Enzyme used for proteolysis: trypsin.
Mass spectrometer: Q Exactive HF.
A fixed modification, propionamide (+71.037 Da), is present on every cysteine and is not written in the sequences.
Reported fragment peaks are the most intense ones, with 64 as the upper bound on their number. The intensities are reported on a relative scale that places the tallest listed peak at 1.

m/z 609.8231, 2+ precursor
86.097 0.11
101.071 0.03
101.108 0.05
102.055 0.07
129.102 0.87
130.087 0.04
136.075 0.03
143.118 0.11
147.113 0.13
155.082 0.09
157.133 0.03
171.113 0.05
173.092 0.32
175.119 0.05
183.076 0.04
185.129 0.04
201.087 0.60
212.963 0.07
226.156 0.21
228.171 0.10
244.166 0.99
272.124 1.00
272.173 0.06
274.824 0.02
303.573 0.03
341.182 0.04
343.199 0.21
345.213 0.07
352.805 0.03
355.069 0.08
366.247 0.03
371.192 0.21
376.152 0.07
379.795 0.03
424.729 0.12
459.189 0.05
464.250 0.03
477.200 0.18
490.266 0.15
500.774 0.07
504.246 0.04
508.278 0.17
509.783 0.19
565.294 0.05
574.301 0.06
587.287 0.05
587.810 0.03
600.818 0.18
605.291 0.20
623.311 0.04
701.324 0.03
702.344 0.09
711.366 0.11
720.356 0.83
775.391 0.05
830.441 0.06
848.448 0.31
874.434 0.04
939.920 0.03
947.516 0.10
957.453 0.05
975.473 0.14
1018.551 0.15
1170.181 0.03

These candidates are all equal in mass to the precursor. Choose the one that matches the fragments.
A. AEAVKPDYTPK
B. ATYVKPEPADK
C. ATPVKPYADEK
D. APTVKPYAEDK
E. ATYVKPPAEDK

A, peptide AEAVKPDYTPK. The counts of b and y ions that match are 18 for A, 3 for B, 3 for C, 2 for D and 3 for E.

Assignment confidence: 99%
Fragment annotation: 101.11 is imm. K, 102.06 is imm. E, 129.10 is y1-H2O, 130.09 is y1-NH3, 136.08 is imm. Y, 143.12 is int. AV-CO, 147.11 is y1, 171.11 is int. AV, 173.09 is a2, 183.08 is b2-H2O, 201.09 is b2, 226.16 is y2-H2O, 228.17 is int. VK, 244.17 is y2, 272.12 is b3, 341.18 is int. KPD, 343.20 is a4, 345.21 is y3, 371.19 is b4, 376.15 is int. PDY, 424.73 is y7 2+, 477.20 is int. PDYT, 490.27 is y4-H2O, 500.77 is y9-H2O 2+, 504.25 is int. KPDY, 508.28 is y4, 509.78 is y9 2+, 565.29 is y10-H2O 2+, 574.30 is y10 2+, 600.82 is prec-H2O 2+, 605.29 is y5-H2O, 623.31 is y5, 702.34 is y6-H2O, 711.37 is b7, 720.36 is y6, 830.44 is y7-H2O, 848.45 is y7, 874.43 is b8, 947.52 is y8, 957.45 is b9-H2O, 975.47 is b9, 1018.55 is y9